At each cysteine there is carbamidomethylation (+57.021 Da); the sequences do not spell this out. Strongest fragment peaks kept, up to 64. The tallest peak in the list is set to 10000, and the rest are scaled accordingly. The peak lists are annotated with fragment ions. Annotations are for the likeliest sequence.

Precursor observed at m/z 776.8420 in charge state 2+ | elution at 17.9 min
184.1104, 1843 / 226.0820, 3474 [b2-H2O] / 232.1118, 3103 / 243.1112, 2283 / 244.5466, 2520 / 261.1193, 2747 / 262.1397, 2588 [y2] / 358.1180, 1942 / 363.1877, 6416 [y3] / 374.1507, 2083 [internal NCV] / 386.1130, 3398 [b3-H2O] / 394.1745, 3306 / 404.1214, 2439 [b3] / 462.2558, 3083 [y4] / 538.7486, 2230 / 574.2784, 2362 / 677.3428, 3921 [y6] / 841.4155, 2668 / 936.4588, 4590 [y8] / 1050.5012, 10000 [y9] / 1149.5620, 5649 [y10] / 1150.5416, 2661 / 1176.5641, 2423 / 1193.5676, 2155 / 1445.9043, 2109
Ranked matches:
- ENCVNCVNTVTDK [almost certain]
Modified residues: only the fixed ones
Monoisotopic mass: 1551.6657 Da
Error: +2.4 ppm
Bonds covered: 7 of 12
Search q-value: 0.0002

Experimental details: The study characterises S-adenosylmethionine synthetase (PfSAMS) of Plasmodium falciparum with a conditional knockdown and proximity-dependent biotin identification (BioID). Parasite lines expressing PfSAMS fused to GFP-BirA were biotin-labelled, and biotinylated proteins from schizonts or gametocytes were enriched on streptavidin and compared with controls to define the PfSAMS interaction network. Sample conditions: organism: Plasmodium falciparum; strain: NF54; extract: streptavidin pull-down of biotinylated proteins; method: nanoLC-MS/MS Orbitrap Exploris 480 DDA positive mode. Proteins were digested with trypsin. Fragmentation by HCD.